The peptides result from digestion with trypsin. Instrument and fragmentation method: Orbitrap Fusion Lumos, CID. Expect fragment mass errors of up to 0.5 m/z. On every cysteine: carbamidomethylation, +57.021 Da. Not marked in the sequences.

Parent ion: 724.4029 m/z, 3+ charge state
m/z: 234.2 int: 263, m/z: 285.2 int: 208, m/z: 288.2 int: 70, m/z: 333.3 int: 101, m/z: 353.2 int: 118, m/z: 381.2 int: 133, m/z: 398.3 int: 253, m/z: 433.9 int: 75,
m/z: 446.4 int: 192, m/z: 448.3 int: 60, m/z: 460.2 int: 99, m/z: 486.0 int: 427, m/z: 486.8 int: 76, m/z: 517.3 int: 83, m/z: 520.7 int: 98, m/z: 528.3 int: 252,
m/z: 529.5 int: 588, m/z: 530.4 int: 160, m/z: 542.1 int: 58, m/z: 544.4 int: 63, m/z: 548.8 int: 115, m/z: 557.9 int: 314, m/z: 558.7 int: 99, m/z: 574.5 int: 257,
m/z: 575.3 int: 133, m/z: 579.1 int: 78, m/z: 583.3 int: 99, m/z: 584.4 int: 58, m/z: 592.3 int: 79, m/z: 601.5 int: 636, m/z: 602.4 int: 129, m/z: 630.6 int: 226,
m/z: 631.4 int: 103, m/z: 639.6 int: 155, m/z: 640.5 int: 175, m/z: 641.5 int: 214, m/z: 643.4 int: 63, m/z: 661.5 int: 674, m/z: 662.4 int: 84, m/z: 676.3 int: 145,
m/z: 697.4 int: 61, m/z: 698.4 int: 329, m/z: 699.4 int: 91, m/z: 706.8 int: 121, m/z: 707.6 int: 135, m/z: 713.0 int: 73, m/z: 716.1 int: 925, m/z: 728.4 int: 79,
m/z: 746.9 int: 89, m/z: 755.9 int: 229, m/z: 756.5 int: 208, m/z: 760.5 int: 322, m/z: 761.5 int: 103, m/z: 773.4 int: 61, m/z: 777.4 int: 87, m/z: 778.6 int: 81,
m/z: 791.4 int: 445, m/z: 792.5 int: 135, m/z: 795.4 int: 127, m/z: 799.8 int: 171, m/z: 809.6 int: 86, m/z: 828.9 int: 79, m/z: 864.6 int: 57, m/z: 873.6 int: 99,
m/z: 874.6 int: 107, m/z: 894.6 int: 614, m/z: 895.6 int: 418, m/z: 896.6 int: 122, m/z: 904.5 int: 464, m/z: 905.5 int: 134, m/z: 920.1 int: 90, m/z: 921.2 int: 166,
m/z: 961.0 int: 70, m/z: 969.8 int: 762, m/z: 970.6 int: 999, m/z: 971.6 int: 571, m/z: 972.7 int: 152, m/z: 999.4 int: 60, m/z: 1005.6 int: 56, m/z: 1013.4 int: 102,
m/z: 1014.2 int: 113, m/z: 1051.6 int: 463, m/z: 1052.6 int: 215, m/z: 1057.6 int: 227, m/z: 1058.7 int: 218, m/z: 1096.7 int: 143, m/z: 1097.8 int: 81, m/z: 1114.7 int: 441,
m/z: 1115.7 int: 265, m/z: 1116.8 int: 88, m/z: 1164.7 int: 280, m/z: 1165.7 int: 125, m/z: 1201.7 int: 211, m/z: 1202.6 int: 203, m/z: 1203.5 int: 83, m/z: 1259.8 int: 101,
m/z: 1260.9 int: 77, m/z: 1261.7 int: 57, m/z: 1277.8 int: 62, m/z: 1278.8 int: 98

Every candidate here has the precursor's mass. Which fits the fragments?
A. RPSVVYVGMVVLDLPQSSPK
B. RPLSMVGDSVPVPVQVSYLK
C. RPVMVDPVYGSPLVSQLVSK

C (RPVMVDPVYGSPLVSQLVSK).

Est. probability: 99%
Peak identities:
970.6,y9
969.8,b18 2+
661.5,y6
601.5,b11 2+
894.6,b8
529.5,y10 2+ or b9 2+
971.6,y9 isotope
1114.7,y11
486.0,y9 2+
895.6,b8 isotope
698.4,b6
760.5,y7
557.9,y11 2+ or b10 2+
1115.7,y11 isotope
234.2,y2
574.5,y5
398.3,b7 2+
755.9,b14 2+
1057.6,b9 or y10
1201.7,b11
446.4,y4
799.8,b15 2+
639.6,y12 2+
795.4,b7 or y15 2+
353.2,b3
761.5,y7 isotope
1013.4,b19 2+
333.3,y3
583.3,b5
873.6,y8
699.4,b6 isotope
920.1,b17 2+
777.4,b7-H2O
662.4,y6 isotope
592.3,b11-H2O 2+
643.4,y6-H2O
1277.8,y12
697.4,b13-H2O 2+